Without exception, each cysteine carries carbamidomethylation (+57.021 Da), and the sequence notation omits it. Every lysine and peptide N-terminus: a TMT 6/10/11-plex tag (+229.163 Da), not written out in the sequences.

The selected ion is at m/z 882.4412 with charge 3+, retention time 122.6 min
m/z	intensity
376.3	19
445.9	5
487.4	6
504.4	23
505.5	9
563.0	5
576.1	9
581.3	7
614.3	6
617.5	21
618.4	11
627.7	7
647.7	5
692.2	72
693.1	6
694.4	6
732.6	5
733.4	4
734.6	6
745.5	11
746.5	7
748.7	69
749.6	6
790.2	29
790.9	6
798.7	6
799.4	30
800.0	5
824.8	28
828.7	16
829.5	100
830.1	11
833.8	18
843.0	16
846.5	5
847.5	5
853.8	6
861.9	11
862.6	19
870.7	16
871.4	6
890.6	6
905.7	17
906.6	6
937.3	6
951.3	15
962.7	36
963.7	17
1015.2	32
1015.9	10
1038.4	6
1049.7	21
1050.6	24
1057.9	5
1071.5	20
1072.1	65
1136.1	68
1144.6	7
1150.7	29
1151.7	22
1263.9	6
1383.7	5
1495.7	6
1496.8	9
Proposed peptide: CSHYLFSEEITSGCQLQK
How sure: secure
Close rivals: -
Modified residues: only the fixed ones
Molecular formula: C109[13C]8H183N27[15N]2O36S2
Monoisotopic mass: 2644.3031 Da
Mass error: -0.5 ppm
Explained intensity: 54%
Bonds covered: 12 of 17
Source protein: Cytokine receptor common subunit gamma (IL2RG, P31785)
Organism: Homo sapiens
Precursor neutral mass: 2644.302 Da
Residues the ladder does not order: C1-H3, Y4-L5, F6-S7
Peak identities:
376.3	19	y1
445.9	5	b5^2+
487.4	6	y2-17
504.4	23	y2
505.5	9	y2 M+1
563.0	5	b7^2+
576.1	9	y8^2+
581.3	7	?
614.3	6	b3
617.5	21	y3
618.4	11	y3 M+1
627.7	7	?
647.7	5	?
692.2	72	b9^2+
693.1	6	?
694.4	6	?
732.6	5	?
733.4	4	?
734.6	6	?
745.5	11	y4
746.5	7	?
748.7	69	b10^2+
749.6	6	?
790.2	29	b11-18^2+
790.9	6	?
798.7	6	?
799.4	30	b11^2+
800.0	5	?
824.8	28	?
828.7	16	?
829.5	100	?
830.1	11	?
833.8	18	b12-18^2+
843.0	16	?
846.5	5	?
847.5	5	?
853.8	6	?
861.9	11	b13-18^2+
862.6	19	?
870.7	16	?
871.4	6	?
890.6	6	b5
905.7	17	y5
906.6	6	y5 M+1
937.3	6	?
951.3	15	b14^2+
962.7	36	y6
963.7	17	y6 M+1
1015.2	32	b15^2+
1015.9	10	?
1038.4	6	?
1049.7	21	y7
1050.6	24	?
1057.9	5	?
1071.5	20	b16^2+
1072.1	65	?
1136.1	68	?
1144.6	7	?
1150.7	29	y8
1151.7	22	y8 M+1
1263.9	6	y9
1383.7	5	?
1495.7	6	b10
1496.8	9	?

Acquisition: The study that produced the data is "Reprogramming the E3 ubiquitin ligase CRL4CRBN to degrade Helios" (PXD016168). The sample material stems from Homo sapiens. Sample conditions: run type: fraction series; strain: Jurkat; material: cells; health: T-cell acute lymphoblastic leukemia cell line; time: 4 hours; tmt channels: vehicle (DMSO) x3, ALV1 1 µM, ALV2 1 µM; fraction: 13. The protease here was trypsin. Tandem mass spectra were obtained on Orbitrap Fusion Lumos by means of CID fragmentation. The fragment scans are low resolution (about ±0.5 m/z).